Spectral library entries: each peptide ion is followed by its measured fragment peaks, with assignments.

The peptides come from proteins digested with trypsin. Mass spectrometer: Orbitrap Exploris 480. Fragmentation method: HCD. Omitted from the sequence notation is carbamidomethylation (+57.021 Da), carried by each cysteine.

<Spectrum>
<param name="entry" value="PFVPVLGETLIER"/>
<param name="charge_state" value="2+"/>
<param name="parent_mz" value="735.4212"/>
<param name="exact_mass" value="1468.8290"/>
<peakList>
  <p m_z="120.081" RelativeIntensity="11" assignment="imm(F)"/>
  <p m_z="125.185" RelativeIntensity="5"/>
  <p m_z="129.102" RelativeIntensity="6"/>
  <p m_z="136.076" RelativeIntensity="8"/>
  <p m_z="147.113" RelativeIntensity="4"/>
  <p m_z="169.134" RelativeIntensity="10" assignment="internal VP-CO"/>
  <p m_z="171.113" RelativeIntensity="3" assignment="internal LG"/>
  <p m_z="175.119" RelativeIntensity="7" assignment="y1"/>
  <p m_z="183.149" RelativeIntensity="2"/>
  <p m_z="185.165" RelativeIntensity="3" assignment="internal VL-CO"/>
  <p m_z="197.128" RelativeIntensity="11" assignment="internal VP"/>
  <p m_z="199.107" RelativeIntensity="2"/>
  <p m_z="199.180" RelativeIntensity="2"/>
  <p m_z="201.123" RelativeIntensity="3"/>
  <p m_z="211.144" RelativeIntensity="2"/>
  <p m_z="213.160" RelativeIntensity="3" assignment="internal VL"/>
  <p m_z="215.139" RelativeIntensity="13" assignment="internal TL"/>
  <p m_z="217.133" RelativeIntensity="38" assignment="a2"/>
  <p m_z="228.980" RelativeIntensity="2"/>
  <p m_z="243.134" RelativeIntensity="27" assignment="internal IE"/>
  <p m_z="245.128" RelativeIntensity="79" assignment="b2"/>
  <p m_z="310.212" RelativeIntensity="3" assignment="internal PVL"/>
  <p m_z="344.196" RelativeIntensity="13" assignment="b3"/>
  <p m_z="441.245" RelativeIntensity="2" assignment="b4"/>
  <p m_z="557.310" RelativeIntensity="6"/>
  <p m_z="563.826" RelativeIntensity="6" assignment="y10²⁺"/>
  <p m_z="575.305" RelativeIntensity="3"/>
  <p m_z="631.377" RelativeIntensity="4" assignment="y5"/>
  <p m_z="802.430" RelativeIntensity="4"/>
  <p m_z="817.441" RelativeIntensity="17" assignment="y7"/>
  <p m_z="915.514" RelativeIntensity="3"/>
  <p m_z="930.524" RelativeIntensity="17" assignment="y8"/>
  <p m_z="1016.566" RelativeIntensity="4"/>
  <p m_z="1029.593" RelativeIntensity="6" assignment="y9"/>
  <p m_z="1108.642" RelativeIntensity="2" assignment="y10-H2O"/>
  <p m_z="1109.620" RelativeIntensity="2" assignment="y10-NH3"/>
  <p m_z="1113.615" RelativeIntensity="17"/>
  <p m_z="1126.645" RelativeIntensity="100" assignment="y10"/>
  <p m_z="1225.715" RelativeIntensity="9" assignment="y11"/>
  <p m_z="1372.790" RelativeIntensity="2" assignment="y12"/>
</peakList>
</Spectrum>
P(correct): 99%

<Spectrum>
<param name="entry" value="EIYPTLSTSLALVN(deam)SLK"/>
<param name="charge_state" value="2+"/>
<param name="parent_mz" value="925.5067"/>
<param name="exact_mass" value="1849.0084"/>
<peakList>
  <p m_z="120.081" RelativeIntensity="30"/>
  <p m_z="129.102" RelativeIntensity="35" assignment="y1-H2O"/>
  <p m_z="130.086" RelativeIntensity="10" assignment="y1-NH3"/>
  <p m_z="136.076" RelativeIntensity="61" assignment="imm(Y)"/>
  <p m_z="143.118" RelativeIntensity="7"/>
  <p m_z="147.113" RelativeIntensity="18" assignment="y1"/>
  <p m_z="171.113" RelativeIntensity="14" assignment="internal PT-CO"/>
  <p m_z="175.119" RelativeIntensity="7"/>
  <p m_z="181.097" RelativeIntensity="11" assignment="internal PT-H2O"/>
  <p m_z="185.165" RelativeIntensity="12" assignment="internal LV-CO"/>
  <p m_z="197.129" RelativeIntensity="8"/>
  <p m_z="199.108" RelativeIntensity="11" assignment="internal PT"/>
  <p m_z="201.123" RelativeIntensity="16" assignment="internal LS"/>
  <p m_z="213.159" RelativeIntensity="8" assignment="internal LV"/>
  <p m_z="215.139" RelativeIntensity="64" assignment="a2"/>
  <p m_z="228.970" RelativeIntensity="9"/>
  <p m_z="229.118" RelativeIntensity="9"/>
  <p m_z="243.134" RelativeIntensity="100" assignment="b2"/>
  <p m_z="294.182" RelativeIntensity="7"/>
  <p m_z="310.176" RelativeIntensity="15"/>
  <p m_z="342.203" RelativeIntensity="20"/>
  <p m_z="347.230" RelativeIntensity="10" assignment="y3"/>
  <p m_z="462.257" RelativeIntensity="23" assignment="y4"/>
  <p m_z="561.325" RelativeIntensity="10" assignment="y5"/>
  <p m_z="657.364" RelativeIntensity="7"/>
  <p m_z="674.411" RelativeIntensity="9" assignment="y6"/>
  <p m_z="722.914" RelativeIntensity="10" assignment="y14²⁺"/>
  <p m_z="745.450" RelativeIntensity="12" assignment="y7"/>
  <p m_z="945.565" RelativeIntensity="11" assignment="y9"/>
  <p m_z="975.518" RelativeIntensity="21"/>
  <p m_z="1046.615" RelativeIntensity="11" assignment="y10"/>
  <p m_z="1133.643" RelativeIntensity="27" assignment="y11"/>
  <p m_z="1160.087" RelativeIntensity="8"/>
  <p m_z="1164.558" RelativeIntensity="9"/>
  <p m_z="1235.674" RelativeIntensity="8"/>
  <p m_z="1246.725" RelativeIntensity="14" assignment="y12"/>
  <p m_z="1347.765" RelativeIntensity="9" assignment="y13"/>
  <p m_z="1444.827" RelativeIntensity="28" assignment="y14"/>
  <p m_z="1445.811" RelativeIntensity="12"/>
  <p m_z="1507.708" RelativeIntensity="8"/>
</peakList>
</Spectrum>
P(correct): 99%

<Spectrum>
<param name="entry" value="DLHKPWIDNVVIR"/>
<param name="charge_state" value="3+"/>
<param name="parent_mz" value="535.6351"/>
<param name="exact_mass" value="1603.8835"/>
<peakList>
  <p m_z="129.102" RelativeIntensity="30"/>
  <p m_z="130.065" RelativeIntensity="23"/>
  <p m_z="136.076" RelativeIntensity="24"/>
  <p m_z="147.113" RelativeIntensity="12"/>
  <p m_z="159.092" RelativeIntensity="13" assignment="imm(W)"/>
  <p m_z="175.119" RelativeIntensity="38" assignment="y1"/>
  <p m_z="201.123" RelativeIntensity="100" assignment="a2"/>
  <p m_z="215.139" RelativeIntensity="29"/>
  <p m_z="228.980" RelativeIntensity="31"/>
  <p m_z="229.118" RelativeIntensity="16" assignment="b2"/>
  <p m_z="243.134" RelativeIntensity="13"/>
  <p m_z="244.166" RelativeIntensity="41"/>
  <p m_z="266.160" RelativeIntensity="21" assignment="internal HK"/>
  <p m_z="271.178" RelativeIntensity="8" assignment="y2-NH3"/>
  <p m_z="284.140" RelativeIntensity="10" assignment="internal PW"/>
  <p m_z="288.203" RelativeIntensity="21" assignment="y2"/>
  <p m_z="317.695" RelativeIntensity="27"/>
  <p m_z="343.236" RelativeIntensity="9"/>
  <p m_z="348.168" RelativeIntensity="9" assignment="b3-H2O"/>
  <p m_z="353.186" RelativeIntensity="9"/>
  <p m_z="366.174" RelativeIntensity="29" assignment="b3"/>
  <p m_z="375.211" RelativeIntensity="21"/>
  <p m_z="387.272" RelativeIntensity="68" assignment="y3"/>
  <p m_z="389.207" RelativeIntensity="11" assignment="b6²⁺"/>
  <p m_z="431.750" RelativeIntensity="37"/>
  <p m_z="445.749" RelativeIntensity="8" assignment="b7²⁺"/>
  <p m_z="486.340" RelativeIntensity="31" assignment="y4"/>
  <p m_z="494.270" RelativeIntensity="20" assignment="b4"/>
  <p m_z="503.261" RelativeIntensity="12" assignment="b8²⁺"/>
  <p m_z="586.383" RelativeIntensity="8"/>
  <p m_z="600.382" RelativeIntensity="51" assignment="y5"/>
  <p m_z="713.433" RelativeIntensity="11"/>
  <p m_z="714.440" RelativeIntensity="13"/>
  <p m_z="715.410" RelativeIntensity="97" assignment="y6"/>
  <p m_z="726.393" RelativeIntensity="11"/>
  <p m_z="777.401" RelativeIntensity="12" assignment="b6"/>
  <p m_z="827.529" RelativeIntensity="11"/>
  <p m_z="828.501" RelativeIntensity="21" assignment="y7"/>
  <p m_z="906.503" RelativeIntensity="12"/>
  <p m_z="1111.625" RelativeIntensity="36" assignment="y9"/>
</peakList>
</Spectrum>
P(correct): 99%